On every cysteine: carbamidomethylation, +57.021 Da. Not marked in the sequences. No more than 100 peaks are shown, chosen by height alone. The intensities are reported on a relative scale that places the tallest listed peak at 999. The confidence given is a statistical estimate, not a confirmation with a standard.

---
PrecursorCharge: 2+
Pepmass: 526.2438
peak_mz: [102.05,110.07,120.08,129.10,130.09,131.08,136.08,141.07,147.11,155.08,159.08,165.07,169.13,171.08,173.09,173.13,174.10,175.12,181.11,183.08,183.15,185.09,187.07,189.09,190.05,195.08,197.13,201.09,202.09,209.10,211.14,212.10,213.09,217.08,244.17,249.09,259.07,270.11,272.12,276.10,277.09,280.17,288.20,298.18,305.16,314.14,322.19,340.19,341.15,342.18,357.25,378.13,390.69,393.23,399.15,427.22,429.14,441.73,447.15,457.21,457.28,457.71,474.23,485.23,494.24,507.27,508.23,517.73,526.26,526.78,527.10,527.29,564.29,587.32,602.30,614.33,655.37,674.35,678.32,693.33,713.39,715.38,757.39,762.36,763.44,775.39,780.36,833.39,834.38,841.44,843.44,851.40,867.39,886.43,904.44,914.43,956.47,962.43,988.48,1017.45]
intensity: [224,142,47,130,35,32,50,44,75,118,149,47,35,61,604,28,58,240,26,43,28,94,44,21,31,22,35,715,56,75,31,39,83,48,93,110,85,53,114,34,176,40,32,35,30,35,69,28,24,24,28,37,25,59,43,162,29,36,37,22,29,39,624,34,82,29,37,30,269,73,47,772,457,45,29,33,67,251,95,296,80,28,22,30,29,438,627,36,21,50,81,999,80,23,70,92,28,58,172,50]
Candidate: AEASEGNAFR - 0.99
PTMs: none | Monoisotopic mass: 1050.4730 Da | Error: +0.0 ppm | Residues the ladder does not order: A1-E2
Marked peaks: 102.05 imm E, 120.08 imm F, 131.08 internal AS-CO, 141.07 internal AS-H2O, 159.08 internal AS, 173.09 a2+, 174.10 a2+ 13C, 175.12 y1+, 183.08 b2-H2O+, 187.07 internal EG, 189.09 internal SE-CO, 201.09 b2+, 202.09 b2+ 13C, 217.08 internal SE, 272.12 b3+, 305.16 y2-NH3+, 322.19 y2+, 341.15 b4-H2O+, 390.69 y7++, 393.23 y3+, 507.27 y4+, 517.73 precursor-NH3++, 564.29 y5+, 693.33 y6+, 762.36 y7-H2O+, 780.36 y7+, 833.39 y8-H2O+, 834.38 y8-NH3+, 851.40 y8+, 962.43 y9-H2O+

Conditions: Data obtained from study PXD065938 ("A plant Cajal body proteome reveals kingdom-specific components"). The specimen is from Nicotiana benthamiana. Conditions of this sample: material: leaf nuclear fractions and isolated Cajal bodies; extract: fluorescence-activated sorted nuclei and particles, crosslink reversed; method: label-free, Orbitrap Exploris 480, top20 HCD; pooled peak list. Digestion enzyme: trypsin. Fragment peaks have been charge-reduced to 1+ wherever their charge could be determined.